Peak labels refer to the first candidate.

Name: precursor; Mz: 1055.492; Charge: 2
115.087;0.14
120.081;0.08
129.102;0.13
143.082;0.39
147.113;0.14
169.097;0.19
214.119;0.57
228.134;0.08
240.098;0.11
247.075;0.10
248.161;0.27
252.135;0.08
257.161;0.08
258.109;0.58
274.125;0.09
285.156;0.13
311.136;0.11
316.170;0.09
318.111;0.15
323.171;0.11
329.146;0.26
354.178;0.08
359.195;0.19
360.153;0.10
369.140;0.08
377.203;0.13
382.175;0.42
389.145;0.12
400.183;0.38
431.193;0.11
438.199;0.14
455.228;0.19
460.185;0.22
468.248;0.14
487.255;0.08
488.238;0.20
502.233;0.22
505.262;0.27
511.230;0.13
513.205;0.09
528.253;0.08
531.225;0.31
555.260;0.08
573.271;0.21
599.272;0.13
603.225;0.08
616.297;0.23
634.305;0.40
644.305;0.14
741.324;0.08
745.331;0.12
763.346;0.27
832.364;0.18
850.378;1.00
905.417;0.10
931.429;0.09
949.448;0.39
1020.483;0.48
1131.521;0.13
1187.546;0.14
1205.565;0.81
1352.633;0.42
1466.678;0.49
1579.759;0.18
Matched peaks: a2+ (115.087), Imm-F (120.081), y1-H2O+ (129.102), b2+ (143.082), y1+ (147.113), b3+ (214.119), internal-LN (228.134), internal-EQ-H2O (240.098), internal-DM (247.075), y2+ (248.161), a4+ (257.161), internal-EQ (258.109), b4+ (285.156), internal-ADM (318.111), internal-AAAD (329.146), y3-H2O+ (359.195), internal-DML (360.153), y3+ (377.203), b5-H2O+ (382.175), internal-AADM (389.145), b5+ (400.183), internal-ADML (431.193), y4-H2O+ (487.255), y4-NH3+ (488.238), y4+ (505.262), b6+ (531.225), y5-H2O+ (616.297), y5+ (634.305), b7+ (644.305), b8-NH3+ (741.324), y6-H2O+ (745.331), y6+ (763.346), y7-H2O+ (832.364), y7+ (850.378), b9+ (905.417), y8-H2O+ (931.429), y8+ (949.448), y9+ (1020.483), y10-NH3+ (1131.521), y11-H2O+ (1187.546), y11+ (1205.565), y12+ (1352.633), y13+ (1466.678), y14+ (1579.759)
Candidates, best first:
1. AAAADMLNFGQAVSEEQETK [0.99]
Modifications: none | Elemental formula: C88H140N24O34S | Calculated monoisotopic mass: 2108.9684 Da | Backbone bonds with an ion: 17 of 19 | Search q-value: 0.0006 | Residues the ladder does not order: G10-Q11

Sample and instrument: Species listed for the study: Spodoptera frugiperda and Trichoplusia ni. Conditions of this sample: strain: Sf21; material: cells; extract: tryptic peptides, high pH reversed-phase prefractionated; method: MaxQuant Andromeda peak list, HCD FTMS. Digest: trypsin. Fragment peaks have been charge-reduced to 1+ wherever their charge could be determined.